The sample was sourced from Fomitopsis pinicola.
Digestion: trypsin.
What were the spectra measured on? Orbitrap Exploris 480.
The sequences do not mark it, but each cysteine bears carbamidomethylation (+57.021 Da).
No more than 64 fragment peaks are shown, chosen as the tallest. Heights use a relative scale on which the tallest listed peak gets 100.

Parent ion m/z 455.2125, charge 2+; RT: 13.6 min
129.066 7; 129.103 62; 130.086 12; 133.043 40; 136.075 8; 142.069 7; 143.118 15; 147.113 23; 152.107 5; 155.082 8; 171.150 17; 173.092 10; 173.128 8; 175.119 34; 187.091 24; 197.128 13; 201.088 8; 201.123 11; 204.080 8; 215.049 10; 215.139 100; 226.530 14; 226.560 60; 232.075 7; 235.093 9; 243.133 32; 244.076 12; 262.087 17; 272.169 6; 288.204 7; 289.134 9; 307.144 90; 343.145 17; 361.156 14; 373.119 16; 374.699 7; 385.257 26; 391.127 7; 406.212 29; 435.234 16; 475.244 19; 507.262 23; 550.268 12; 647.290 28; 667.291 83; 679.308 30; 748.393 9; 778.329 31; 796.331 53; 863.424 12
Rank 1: LECTVCK
Est. probability: 0.99
PTMs: only the fixed ones | Elemental formula: C36H64N10O13S2 | Monoisotopic mass: 908.4096 Da | Error: +1.0 ppm | Bond coverage: 6 of 6 | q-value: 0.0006 | Neutral mass: 908.410 Da
Ion assignments:
129.103  y1-H2O
130.086  y1-NH3
133.043  imm(C(cam))
147.113  y1
173.128  internal TV-CO
201.123  internal TV
215.139  a2
243.133  b2
244.076  internal CT-H2O
262.087  internal CT
289.134  y2-H2O
307.144  y2
343.145  internal CTV-H2O
361.156  internal CTV
373.119  internal ECT-H2O
391.127  internal ECT
406.212  y3
507.262  y4
667.291  y5
778.329  y6-H2O
796.331  y6